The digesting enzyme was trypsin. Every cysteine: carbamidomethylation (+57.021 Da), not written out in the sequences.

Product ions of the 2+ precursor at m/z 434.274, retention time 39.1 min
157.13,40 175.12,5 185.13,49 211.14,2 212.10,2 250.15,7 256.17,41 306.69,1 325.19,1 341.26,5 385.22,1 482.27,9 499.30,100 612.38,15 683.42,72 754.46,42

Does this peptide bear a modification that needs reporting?
No, none to report.

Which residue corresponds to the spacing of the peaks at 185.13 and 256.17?
The distance between the peaks is 71.04, which fits the residue mass of alanine (A), 71.04.

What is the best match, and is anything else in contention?
LAALPVAGR
Match confidence: 99%
Not ruled out: none

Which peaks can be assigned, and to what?
a2 (157.13), y1 (175.12), b2 (185.13), internal-LP (211.14), y5++ (250.15), b3 (256.17), y6++ (306.69), internal-PVAG (325.19), y4-NH3 (385.22), y5-NH3 (482.27), y5 (499.30), y6 (612.38), y7 (683.42), y8 (754.46)